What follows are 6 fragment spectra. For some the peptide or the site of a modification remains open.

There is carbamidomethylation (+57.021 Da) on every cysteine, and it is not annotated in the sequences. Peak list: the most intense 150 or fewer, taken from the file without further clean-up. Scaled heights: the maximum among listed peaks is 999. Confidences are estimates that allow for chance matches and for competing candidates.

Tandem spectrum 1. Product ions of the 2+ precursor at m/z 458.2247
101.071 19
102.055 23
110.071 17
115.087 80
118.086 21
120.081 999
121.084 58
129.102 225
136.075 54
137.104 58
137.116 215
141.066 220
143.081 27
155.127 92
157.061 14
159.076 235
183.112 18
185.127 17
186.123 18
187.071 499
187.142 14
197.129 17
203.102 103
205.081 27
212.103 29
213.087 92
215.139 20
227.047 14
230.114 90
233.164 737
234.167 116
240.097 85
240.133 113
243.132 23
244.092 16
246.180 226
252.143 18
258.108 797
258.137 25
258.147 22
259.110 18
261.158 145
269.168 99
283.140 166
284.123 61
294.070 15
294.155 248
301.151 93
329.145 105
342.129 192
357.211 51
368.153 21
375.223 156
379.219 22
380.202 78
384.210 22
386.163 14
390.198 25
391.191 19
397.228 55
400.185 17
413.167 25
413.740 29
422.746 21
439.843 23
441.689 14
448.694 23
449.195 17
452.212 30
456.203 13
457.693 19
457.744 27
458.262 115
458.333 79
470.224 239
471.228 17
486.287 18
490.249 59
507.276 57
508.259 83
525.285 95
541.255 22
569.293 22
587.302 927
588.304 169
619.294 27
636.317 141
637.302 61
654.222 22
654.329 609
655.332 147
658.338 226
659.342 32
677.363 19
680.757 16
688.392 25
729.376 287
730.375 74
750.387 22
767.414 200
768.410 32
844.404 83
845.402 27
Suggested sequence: ADAAPDEKV
Match probability: 0.99
Fragment matches:
ion	m/z
imm(E)	102.055
y1	118.086
a2	159.076
b2	187.071
a3	230.114
b3-H2O	240.097
int(AAP)	240.133
y2	246.180
b3	258.108
b3 isotope	259.110
int(APD)	284.123
y5++	294.155
a4	301.151
b4	329.145
int(PDE)	342.129
y3-H2O	357.211
y3	375.223
int(APDE)	413.167
int(PDEK)	470.224
int(PDEK) isotope	471.228
y4	490.249
y5-H2O	569.293
y5	587.302
y5 isotope	588.304
y6	658.338
y6 isotope	659.342
y7	729.376
y7 isotope	730.375
y8	844.404
y8 isotope	845.402

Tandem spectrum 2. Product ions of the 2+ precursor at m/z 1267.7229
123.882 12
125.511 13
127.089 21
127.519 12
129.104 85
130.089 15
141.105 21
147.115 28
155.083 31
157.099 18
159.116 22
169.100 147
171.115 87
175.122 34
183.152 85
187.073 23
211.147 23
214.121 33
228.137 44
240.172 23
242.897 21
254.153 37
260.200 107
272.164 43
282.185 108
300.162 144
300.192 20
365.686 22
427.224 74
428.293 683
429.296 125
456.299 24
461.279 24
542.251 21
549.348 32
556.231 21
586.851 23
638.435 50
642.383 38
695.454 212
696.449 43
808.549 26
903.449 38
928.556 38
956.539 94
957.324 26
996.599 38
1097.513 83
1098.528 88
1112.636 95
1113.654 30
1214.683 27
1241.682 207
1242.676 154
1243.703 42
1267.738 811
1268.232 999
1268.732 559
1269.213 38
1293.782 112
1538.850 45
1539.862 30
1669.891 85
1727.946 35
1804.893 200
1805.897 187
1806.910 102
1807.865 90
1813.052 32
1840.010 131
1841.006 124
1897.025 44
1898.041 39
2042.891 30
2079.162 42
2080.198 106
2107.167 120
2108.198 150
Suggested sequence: RIVSWSQVGVEPSIMGIGPIPAIK
Match probability: 0.99
Fragment matches:
ion	m/z
int(GP-CO)	127.089
y1-H2O	129.104
y1-NH3	130.089
int(PA-CO)	141.105
y1	147.115
int(GP)	155.083
int(VG)	157.099
int(PA)	169.100
int(GI)	171.115
int(PI-CO)	183.152
int(PI)	211.147
int(QV)	228.137
y2	260.200
int(IPA)	282.185
int(EPSI)	427.224
y4	428.293
y4 isotope	429.296
b4	456.299
y6	638.435
b5	642.383
y7	695.454
y8	808.549
b8	956.539
y10	996.599
b10	1112.636
b11	1241.682
b11 isotope	1242.676
prec++	1267.738
prec++ isotope	1268.232
prec++ 2nd isotope	1268.732
y13	1293.782
b14	1538.850
b14 isotope	1539.862
b15	1669.891
b17	1840.010
b17 isotope	1841.006
b18	1897.025
b18 isotope	1898.041
y20	2079.162
b20	2107.167

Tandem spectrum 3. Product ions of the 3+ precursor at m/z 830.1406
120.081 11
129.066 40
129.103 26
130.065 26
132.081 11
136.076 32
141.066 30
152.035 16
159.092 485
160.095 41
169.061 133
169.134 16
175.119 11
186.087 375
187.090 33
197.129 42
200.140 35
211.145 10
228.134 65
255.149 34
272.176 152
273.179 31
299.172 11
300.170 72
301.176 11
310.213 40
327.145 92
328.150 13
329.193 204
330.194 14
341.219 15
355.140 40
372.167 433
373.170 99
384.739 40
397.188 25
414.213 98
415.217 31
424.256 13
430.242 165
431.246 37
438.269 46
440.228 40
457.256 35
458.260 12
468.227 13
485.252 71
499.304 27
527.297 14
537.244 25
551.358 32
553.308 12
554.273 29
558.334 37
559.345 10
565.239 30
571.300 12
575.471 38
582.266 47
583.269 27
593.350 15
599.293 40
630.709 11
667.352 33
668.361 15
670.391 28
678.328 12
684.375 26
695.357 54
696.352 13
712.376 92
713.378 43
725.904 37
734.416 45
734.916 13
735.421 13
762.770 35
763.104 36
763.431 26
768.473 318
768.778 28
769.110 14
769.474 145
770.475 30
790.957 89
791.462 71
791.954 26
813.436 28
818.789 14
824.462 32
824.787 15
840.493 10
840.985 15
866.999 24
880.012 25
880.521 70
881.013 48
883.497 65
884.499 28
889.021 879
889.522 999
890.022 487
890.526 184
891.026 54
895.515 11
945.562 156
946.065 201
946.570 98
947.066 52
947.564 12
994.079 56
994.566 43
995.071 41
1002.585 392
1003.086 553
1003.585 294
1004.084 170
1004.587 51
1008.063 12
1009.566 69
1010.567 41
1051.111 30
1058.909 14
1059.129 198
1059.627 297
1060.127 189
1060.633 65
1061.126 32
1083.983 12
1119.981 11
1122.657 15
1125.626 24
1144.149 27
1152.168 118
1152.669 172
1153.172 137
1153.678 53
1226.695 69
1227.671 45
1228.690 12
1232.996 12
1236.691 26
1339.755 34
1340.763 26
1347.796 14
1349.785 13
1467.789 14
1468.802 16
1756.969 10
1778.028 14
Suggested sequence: GQWINLPVLQ(deam)LTKDPLKTPGRL
Match probability: 0.70
Other contenders: GQWINLPVLQ(deam)LTKDLPKTPGRL, probability 0.20
Two adjacent residues could be the other way round.
Fragment matches, assuming the first:
ion	m/z
imm(W)	159.092
imm(W) isotope	160.095
b2-NH3	169.061
int(PV-CO)	169.134
b2	186.087
b2 isotope	187.090
int(PV)	197.129
int(IN)	228.134
int(WI)	300.170
int(WI) isotope	301.176
b3-NH3	355.140
b3	372.167
b3 isotope	373.170
int(WIN)	414.213
int(WIN) isotope	415.217
int(INLP)	438.269
int(LTKD)	458.260
b4-NH3	468.227
b4	485.252
int(WINL)	527.297
b5-NH3	582.266
b5-NH3 isotope	583.269
b5	599.293
a6	684.375
b6-NH3	695.357
b6	712.376
b6 isotope	713.378
y13-NH3++	725.904
y13++	734.416
y13++ isotope	734.916
y13++ 2nd isotope	735.421
y14++	790.957
y14++ isotope	791.462
prec-NH3+++	824.462
y15++	840.493
y16-H2O++	880.012
y16-NH3++	880.521
y16++	889.021
y16++ isotope	889.522
y16++ 2nd isotope	890.022
y16++ 3rd isotope	890.526
y17++	945.562
y17++ isotope	946.065
y17++ 2nd isotope	946.570
y17++ 3rd isotope	947.066
y18-NH3++	994.079
y18++	1002.585
y18++ isotope	1003.086
y18++ 2nd isotope	1003.585
y18++ 3rd isotope	1004.084
y19++	1059.129
y19++ isotope	1059.627
y19++ 2nd isotope	1060.127
y19++ 3rd isotope	1060.633
y20++	1152.168
y20++ isotope	1152.669
y20++ 2nd isotope	1153.172
y20++ 3rd isotope	1153.678

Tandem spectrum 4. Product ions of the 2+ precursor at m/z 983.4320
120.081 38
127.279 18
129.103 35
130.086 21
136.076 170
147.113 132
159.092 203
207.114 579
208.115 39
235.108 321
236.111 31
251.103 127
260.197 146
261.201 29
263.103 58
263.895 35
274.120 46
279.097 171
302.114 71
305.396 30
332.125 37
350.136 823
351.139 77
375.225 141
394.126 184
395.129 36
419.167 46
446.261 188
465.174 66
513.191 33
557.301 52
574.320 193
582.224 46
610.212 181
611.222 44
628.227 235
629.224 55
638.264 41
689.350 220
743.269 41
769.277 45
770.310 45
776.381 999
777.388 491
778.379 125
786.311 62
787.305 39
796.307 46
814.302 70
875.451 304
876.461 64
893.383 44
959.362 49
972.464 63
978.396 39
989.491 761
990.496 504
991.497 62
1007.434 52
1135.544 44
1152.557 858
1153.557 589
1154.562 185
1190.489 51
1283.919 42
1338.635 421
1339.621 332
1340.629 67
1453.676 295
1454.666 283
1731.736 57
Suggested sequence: SFDYDWYNVSDQADLK
Match probability: 0.99
Fragment matches:
ion	m/z
imm(F)	120.081
y1-H2O	129.103
y1-NH3	130.086
imm(Y)	136.076
y1	147.113
imm(W)	159.092
a2	207.114
a2 isotope	208.115
b2	235.108
b2 isotope	236.111
int(DY-CO)	251.103
y2	260.197
y2 isotope	261.201
int(FD)	263.103
int(DW-CO)	274.120
int(DY)	279.097
int(DW)	302.114
b3-H2O	332.125
b3	350.136
b3 isotope	351.139
y3	375.225
int(DYD)	394.126
int(DYD) isotope	395.129
y4	446.261
y5	574.320
b5-H2O	610.212
b5	628.227
b5 isotope	629.224
y6	689.350
y7	776.381
y7 isotope	777.388
a6	786.311
b6	814.302
y8	875.451
y8 isotope	876.461
b7-H2O	959.362
y9-NH3	972.464
y9	989.491
y9 isotope	990.496
y9 2nd isotope	991.497
y10	1152.557
y10 isotope	1153.557
y10 2nd isotope	1154.562
b9	1190.489
y11	1338.635
y12	1453.676

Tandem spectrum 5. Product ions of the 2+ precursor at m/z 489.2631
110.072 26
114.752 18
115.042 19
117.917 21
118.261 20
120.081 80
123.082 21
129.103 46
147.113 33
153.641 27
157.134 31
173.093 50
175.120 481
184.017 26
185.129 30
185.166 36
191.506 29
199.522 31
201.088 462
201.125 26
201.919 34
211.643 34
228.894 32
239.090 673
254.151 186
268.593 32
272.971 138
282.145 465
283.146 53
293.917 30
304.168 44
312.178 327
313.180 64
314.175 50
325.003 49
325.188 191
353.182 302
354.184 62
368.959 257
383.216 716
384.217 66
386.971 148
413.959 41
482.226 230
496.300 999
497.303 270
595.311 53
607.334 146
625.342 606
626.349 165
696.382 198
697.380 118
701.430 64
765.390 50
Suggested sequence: (pyro)-QGLAELAHR
Match probability: 0.99
Fragment matches:
ion	m/z
imm(H)	110.072
int(LA-CO)	157.134
int(AE-CO)	173.093
y1	175.120
int(LA)	185.129
int(AE)	201.088
a3	254.151
b3	282.145
b3 isotope	283.146
y5-H2O++	304.168
y2	312.178
y2 isotope	313.180
a4	325.188
b4	353.182
b4 isotope	354.184
y3	383.216
y3 isotope	384.217
b5	482.226
y4	496.300
y4 isotope	497.303
b6	595.311
y5-H2O	607.334
y5	625.342
y5 isotope	626.349
y6	696.382
y6 isotope	697.380

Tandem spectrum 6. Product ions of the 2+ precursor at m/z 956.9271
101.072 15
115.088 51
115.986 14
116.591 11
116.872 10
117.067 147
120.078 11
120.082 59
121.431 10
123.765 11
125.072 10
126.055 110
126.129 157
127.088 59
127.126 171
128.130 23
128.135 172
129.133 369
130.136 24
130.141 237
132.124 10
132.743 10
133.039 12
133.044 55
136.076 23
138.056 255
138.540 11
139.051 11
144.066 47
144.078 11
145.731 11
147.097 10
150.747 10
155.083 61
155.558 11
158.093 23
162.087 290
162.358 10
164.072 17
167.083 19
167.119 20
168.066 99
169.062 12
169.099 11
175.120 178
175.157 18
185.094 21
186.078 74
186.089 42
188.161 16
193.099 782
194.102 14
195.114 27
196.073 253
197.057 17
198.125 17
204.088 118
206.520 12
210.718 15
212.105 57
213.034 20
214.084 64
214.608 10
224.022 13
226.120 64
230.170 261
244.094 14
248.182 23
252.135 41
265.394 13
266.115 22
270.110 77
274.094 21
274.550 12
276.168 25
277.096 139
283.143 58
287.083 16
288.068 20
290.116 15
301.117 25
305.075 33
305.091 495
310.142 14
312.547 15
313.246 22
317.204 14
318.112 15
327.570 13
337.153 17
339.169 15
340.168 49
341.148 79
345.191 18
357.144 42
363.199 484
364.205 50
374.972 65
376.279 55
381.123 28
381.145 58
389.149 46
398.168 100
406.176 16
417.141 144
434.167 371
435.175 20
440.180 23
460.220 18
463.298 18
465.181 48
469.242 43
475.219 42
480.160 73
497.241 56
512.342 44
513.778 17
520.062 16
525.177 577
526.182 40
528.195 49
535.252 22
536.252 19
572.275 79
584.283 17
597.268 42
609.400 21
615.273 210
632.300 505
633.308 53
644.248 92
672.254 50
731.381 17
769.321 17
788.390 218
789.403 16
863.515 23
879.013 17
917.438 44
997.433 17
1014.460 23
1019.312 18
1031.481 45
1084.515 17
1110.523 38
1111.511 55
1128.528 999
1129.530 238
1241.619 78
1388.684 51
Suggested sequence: (carb)-ASCYFIPNEGVPGDSTR
Match probability: 0.99
Fragment matches:
ion	m/z
imm(F)	120.082
imm(C(cam))	133.044
imm(Y)	136.076
y1-NH3	158.093
y1	175.120
int(PGD)	270.110
y2	276.168
int(NEG)	301.117
int(PNE)	341.148
y3-H2O	345.191
int(PGDS)	357.144
y3	363.199
y3 isotope	364.205
int(PNEG)	398.168
y4-H2O	460.220
int(PNEGV)	497.241
b4	525.177
b4 isotope	526.182
y5	535.252
y6-NH3	615.273
y6	632.300
y6 isotope	633.308
b5	672.254
y7	731.381
y8	788.390
y9	917.438
y10-NH3	1014.460
y10	1031.481
y11-H2O	1110.523
y11-NH3	1111.511
y11	1128.528
y11 isotope	1129.530
y12	1241.619
y13	1388.684

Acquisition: This one is from Homo sapiens. The fragmentation method was HCD.